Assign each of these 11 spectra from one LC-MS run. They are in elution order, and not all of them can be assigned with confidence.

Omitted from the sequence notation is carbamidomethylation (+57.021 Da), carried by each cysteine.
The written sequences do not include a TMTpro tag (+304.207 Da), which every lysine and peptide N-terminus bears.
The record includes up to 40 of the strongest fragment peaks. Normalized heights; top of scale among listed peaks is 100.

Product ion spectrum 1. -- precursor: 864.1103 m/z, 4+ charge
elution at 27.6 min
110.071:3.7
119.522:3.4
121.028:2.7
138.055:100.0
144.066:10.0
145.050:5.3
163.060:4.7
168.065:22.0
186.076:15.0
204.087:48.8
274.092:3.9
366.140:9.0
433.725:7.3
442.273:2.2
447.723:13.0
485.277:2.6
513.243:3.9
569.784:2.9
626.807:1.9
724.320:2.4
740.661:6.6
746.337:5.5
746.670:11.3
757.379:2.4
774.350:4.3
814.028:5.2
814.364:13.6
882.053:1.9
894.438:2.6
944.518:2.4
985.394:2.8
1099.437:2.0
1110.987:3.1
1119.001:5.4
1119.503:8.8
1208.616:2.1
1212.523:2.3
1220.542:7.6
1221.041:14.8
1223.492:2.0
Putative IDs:
1. HEEGHMLNCTCFGQGR carrying about 1216 Da of N-glycan of unsettled composition (90%)
Fragment assignments:
724.320: y6
985.394: y8
1099.437: y9
1212.523: y10
442.273: b1
757.379: b4
894.438: b5
447.723: b5 2+
513.243: b6 2+
569.784: b7 2+
626.807: b8 2+
138.055: HexNAc fragment oxonium
144.066: HexNAc fragment oxonium
168.065: HexNAc-2H2O oxonium
186.076: HexNAc-H2O oxonium
204.087: HexNAc oxonium
366.140: HexHexNAc oxonium
746.337: Y0 3+
814.028: Y1 3+
1119.001: Y0 2+
1220.542: Y1 2+
110.071: imm. H
746.670: Y0 3+ M+1
814.364: Y1 3+ M+1
1119.503: Y0 2+ M+1
1221.041: Y1 2+ M+1

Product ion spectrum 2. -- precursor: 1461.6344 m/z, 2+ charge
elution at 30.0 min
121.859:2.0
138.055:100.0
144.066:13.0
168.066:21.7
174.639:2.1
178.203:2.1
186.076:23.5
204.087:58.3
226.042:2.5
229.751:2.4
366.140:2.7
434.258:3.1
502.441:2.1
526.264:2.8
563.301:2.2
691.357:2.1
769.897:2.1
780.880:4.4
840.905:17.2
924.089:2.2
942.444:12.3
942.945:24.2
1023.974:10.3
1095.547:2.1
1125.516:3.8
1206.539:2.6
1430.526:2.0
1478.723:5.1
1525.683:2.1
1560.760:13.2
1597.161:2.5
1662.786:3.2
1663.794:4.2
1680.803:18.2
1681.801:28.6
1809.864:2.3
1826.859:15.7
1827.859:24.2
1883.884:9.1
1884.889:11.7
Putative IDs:
1. EEQFN[Glycan:HexNAc4Hex3Fuc1]STYR (90%)
Cleavages seen: 4 of 8; Protein's organism: Homo sapiens
Fragment assignments:
526.264: y4
434.258: b1
563.301: b2
691.357: b3
138.055: HexNAc fragment oxonium
144.066: HexNAc fragment oxonium
168.066: HexNAc-2H2O oxonium
186.076: HexNAc-H2O oxonium
204.087: HexNAc oxonium
366.140: HexHexNAc oxonium
840.905: Y1 2+
942.444: Y2 2+
1680.803: Y1
1826.859: Y1+Fuc
1883.884: Y2
942.945: Y2 2+ M+1
1681.801: Y1 M+1
1827.859: Y1+Fuc M+1
1884.889: Y2 M+1

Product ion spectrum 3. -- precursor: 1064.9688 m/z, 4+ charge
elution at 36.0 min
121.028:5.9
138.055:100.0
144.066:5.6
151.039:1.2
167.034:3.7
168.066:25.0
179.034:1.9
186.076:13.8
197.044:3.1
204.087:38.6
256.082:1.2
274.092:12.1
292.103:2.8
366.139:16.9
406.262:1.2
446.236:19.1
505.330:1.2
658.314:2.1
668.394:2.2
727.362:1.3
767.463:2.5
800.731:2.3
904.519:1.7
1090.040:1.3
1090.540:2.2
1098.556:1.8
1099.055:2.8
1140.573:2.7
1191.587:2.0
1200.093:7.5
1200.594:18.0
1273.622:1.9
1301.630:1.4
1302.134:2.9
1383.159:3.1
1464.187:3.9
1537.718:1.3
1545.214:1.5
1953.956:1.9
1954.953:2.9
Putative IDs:
1. TVYVHANQTGYPDPSSR carrying about 2061 Da of N-glycan of unsettled composition (90%)
Fragment assignments:
446.236: y4
658.314: y6
406.262: b1
505.330: b2
668.394: b3
767.463: b4
904.519: b5
138.055: HexNAc fragment oxonium
144.066: HexNAc fragment oxonium
168.066: HexNAc-2H2O oxonium
186.076: HexNAc-H2O oxonium
204.087: HexNAc oxonium
366.139: HexHexNAc oxonium
1098.556: Y0 2+
1200.093: Y1 2+
1301.630: Y2 2+
1099.055: Y0 2+ M+1
1200.594: Y1 2+ M+1
1302.134: Y2 2+ M+1

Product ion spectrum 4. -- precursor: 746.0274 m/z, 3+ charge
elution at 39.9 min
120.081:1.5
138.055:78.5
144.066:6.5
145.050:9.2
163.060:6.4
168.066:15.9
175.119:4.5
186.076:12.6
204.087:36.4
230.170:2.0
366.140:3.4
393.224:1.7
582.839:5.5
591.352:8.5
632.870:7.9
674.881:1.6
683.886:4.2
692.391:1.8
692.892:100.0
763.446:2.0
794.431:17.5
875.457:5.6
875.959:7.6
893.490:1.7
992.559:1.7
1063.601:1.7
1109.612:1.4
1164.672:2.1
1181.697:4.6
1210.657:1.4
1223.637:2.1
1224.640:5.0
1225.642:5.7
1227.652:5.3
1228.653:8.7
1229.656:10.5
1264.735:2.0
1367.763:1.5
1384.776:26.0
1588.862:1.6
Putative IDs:
1. N[Glycan:HexNAc2Hex4]GTLVAFR (90%)
Cleavages seen: 3 of 7; Protein's organism: Homo sapiens
Fragment assignments:
175.119: y1
393.224: y3
763.446: y7
138.055: HexNAc fragment oxonium
144.066: HexNAc fragment oxonium
168.066: HexNAc-2H2O oxonium
186.076: HexNAc-H2O oxonium
204.087: HexNAc oxonium
366.140: HexHexNAc oxonium
591.352: Y0 2+
692.892: Y1 2+
794.431: Y2 2+
875.457: Y3 2+
1181.697: Y0
1384.776: Y1
120.081: imm. F
875.959: Y3 2+ M+1

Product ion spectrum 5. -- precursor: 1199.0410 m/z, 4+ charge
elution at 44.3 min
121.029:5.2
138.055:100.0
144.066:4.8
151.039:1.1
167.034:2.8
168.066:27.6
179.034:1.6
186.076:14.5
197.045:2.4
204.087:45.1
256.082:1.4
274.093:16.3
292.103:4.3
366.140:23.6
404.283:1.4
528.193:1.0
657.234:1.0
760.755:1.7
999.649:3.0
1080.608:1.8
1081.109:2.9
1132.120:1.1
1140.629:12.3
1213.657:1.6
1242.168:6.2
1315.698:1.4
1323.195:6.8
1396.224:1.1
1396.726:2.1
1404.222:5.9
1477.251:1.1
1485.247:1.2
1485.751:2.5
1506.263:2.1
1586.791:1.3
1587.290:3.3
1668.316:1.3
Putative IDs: unknown

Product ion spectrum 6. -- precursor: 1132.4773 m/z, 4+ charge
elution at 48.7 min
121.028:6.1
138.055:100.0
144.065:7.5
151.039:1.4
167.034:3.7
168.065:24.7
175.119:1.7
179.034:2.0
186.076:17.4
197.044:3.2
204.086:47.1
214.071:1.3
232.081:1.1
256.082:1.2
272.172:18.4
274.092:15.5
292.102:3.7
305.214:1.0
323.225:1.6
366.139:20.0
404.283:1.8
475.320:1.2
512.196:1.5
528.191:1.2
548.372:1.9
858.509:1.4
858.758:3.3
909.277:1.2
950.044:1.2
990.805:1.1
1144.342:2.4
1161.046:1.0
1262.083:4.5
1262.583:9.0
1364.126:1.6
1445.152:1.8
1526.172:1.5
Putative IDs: unassigned

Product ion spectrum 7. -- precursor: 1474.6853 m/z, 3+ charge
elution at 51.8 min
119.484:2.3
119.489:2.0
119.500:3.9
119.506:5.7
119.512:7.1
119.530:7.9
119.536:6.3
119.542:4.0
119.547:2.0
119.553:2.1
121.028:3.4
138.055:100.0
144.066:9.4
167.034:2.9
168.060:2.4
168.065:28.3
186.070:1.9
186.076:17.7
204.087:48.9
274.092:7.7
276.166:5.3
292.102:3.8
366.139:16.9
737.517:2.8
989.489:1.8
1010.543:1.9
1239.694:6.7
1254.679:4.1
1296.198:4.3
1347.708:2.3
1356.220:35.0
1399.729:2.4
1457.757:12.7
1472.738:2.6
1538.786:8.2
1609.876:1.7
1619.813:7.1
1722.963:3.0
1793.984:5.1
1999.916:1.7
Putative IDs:
1. KVCQDCPLLAPLN[Glycan:HexNAc4Hex5NeuAc1]DTR (90%)
Cleavages seen: 7 of 15; Protein's organism: Homo sapiens
Fragment assignments:
276.166: y2
737.517: b1
1239.694: b5
1399.729: b6
1609.876: b8
1722.963: b9
1793.984: b10
138.055: HexNAc fragment oxonium
144.066: HexNAc fragment oxonium
168.065: HexNAc-2H2O oxonium
186.076: HexNAc-H2O oxonium
204.087: HexNAc oxonium
274.092: NeuAc-H2O oxonium
292.102: NeuAc oxonium
366.139: HexHexNAc oxonium
1254.679: Y0 2+
1356.220: Y1 2+
1457.757: Y2 2+
1538.786: Y3 2+
1619.813: Y4 2+

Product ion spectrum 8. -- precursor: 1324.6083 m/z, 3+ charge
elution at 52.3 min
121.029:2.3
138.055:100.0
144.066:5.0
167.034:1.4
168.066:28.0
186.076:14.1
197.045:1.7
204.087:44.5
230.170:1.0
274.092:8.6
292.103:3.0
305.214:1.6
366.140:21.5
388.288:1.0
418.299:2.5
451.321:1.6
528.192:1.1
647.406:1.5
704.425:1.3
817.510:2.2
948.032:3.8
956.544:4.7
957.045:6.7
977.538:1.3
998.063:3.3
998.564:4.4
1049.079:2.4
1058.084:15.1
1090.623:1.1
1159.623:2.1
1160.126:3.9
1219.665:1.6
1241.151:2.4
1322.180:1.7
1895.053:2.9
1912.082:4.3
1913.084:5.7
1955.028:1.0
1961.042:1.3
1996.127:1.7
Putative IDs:
1. LTQGICLEQNK with an N-glycan of about 2060 Da, composition not settled (90%)
Fragment assignments:
451.321: y1
418.299: b1
647.406: b3
704.425: b4
817.510: b5
977.538: b6
1090.623: b7
1219.665: b8
138.055: HexNAc fragment oxonium
144.066: HexNAc fragment oxonium
168.066: HexNAc-2H2O oxonium
186.076: HexNAc-H2O oxonium
204.087: HexNAc oxonium
274.092: NeuAc-H2O oxonium
292.103: NeuAc oxonium
366.140: HexHexNAc oxonium
528.192: Hex2HexNAc oxonium
956.544: Y0 2+
1058.084: Y1 2+
1159.623: Y2 2+
1912.082: Y0
305.214: whole tag
957.045: Y0 2+ M+1
1160.126: Y2 2+ M+1
1913.084: Y0 M+1

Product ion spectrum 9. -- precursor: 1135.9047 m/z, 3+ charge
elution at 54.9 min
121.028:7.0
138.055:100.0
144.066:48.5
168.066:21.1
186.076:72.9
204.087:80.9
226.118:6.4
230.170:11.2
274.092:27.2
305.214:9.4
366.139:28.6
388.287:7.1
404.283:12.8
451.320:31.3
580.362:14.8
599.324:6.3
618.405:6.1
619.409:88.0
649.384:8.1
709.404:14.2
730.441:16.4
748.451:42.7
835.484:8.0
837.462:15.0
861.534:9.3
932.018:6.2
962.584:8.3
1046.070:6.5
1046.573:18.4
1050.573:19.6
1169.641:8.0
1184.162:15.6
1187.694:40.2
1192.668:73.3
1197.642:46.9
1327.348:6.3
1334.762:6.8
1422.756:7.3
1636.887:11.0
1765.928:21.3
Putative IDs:
1. VSGTVSTNFPQTIEPAK and O-linked sugar of composition HexNAc2Hex2NeuAc1 (+1021.360 Da), position not fixed by the fragments (90%)
Fragment assignments:
451.320: y1
619.409: y3
861.534: y5
962.584: y6
1187.694: y8
1334.762: y9
404.283: b1
649.384: b4
748.451: b5
835.484: b6
1050.573: b8
1197.642: b9
1422.756: b11
1636.887: b13
1765.928: b14
730.441: b5-H2O
1169.641: a9
138.055: HexNAc fragment oxonium
144.066: HexNAc fragment oxonium
168.066: HexNAc-2H2O oxonium
186.076: HexNAc-H2O oxonium
204.087: HexNAc oxonium
274.092: NeuAc-H2O oxonium
366.139: HexHexNAc oxonium
1192.668: Y0 2+
226.118: int PQ
305.214: whole tag

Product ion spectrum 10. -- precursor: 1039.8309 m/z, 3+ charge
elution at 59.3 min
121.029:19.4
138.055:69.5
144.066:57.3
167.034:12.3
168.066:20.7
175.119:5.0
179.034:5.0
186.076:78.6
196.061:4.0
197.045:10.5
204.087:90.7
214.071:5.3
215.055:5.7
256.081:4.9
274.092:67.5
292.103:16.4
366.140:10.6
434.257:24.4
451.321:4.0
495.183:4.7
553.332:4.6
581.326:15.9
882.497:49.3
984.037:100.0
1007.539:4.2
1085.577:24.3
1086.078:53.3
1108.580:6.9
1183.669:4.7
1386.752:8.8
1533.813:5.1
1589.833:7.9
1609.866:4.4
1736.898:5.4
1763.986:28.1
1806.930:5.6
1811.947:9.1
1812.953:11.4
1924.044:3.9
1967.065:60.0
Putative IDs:
1. EFPVTETPLVTAR with O-linked sugar of composition HexNAc3Hex1NeuAc2 (+1353.482 Da) (unlocalised) (90%)
Fragment assignments:
175.119: y1
1183.669: y11
434.257: b1
581.326: b2
1007.539: b6
1108.580: b7
553.332: a2
138.055: HexNAc fragment oxonium
144.066: HexNAc fragment oxonium
168.066: HexNAc-2H2O oxonium
186.076: HexNAc-H2O oxonium
204.087: HexNAc oxonium
274.092: NeuAc-H2O oxonium
292.103: NeuAc oxonium
366.140: HexHexNAc oxonium
882.497: Y0 2+
984.037: Y1 2+
1763.986: Y0
1967.065: Y1

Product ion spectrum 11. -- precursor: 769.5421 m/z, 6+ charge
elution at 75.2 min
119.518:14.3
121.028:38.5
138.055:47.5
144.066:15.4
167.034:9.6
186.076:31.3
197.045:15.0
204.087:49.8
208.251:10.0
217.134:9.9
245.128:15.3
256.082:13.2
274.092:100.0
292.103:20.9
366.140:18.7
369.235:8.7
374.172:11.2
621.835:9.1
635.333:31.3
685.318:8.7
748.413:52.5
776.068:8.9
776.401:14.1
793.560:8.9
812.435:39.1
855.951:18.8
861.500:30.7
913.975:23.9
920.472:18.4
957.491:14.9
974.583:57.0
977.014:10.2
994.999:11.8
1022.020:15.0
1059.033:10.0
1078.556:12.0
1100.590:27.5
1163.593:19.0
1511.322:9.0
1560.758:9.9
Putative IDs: not identified

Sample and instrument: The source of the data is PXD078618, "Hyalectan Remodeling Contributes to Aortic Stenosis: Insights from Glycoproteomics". Origin (species): Homo sapiens. Glycoproteomic profiling of human aortic valve leaflets to study extracellular matrix and proteoglycan (hyalectan) remodeling in calcific aortic valve disease. Control valves from transplant donors were compared with noncalcified and calcified regions of diseased valves, multiplexed by TMTpro labelling with a pooled reference channel. Recorded for this sample: material: aortic valve leaflet; extract: guanidine HCl extract, glycopeptide enriched (HILIC-Z); multiplexed groups: control valve, noncalcified and calcified regions of diseased valve, pooled reference. The protein sample was treated with trypsin for digestion. Mass spectrometer: Orbitrap Ascend. Fragmentation method: HCD.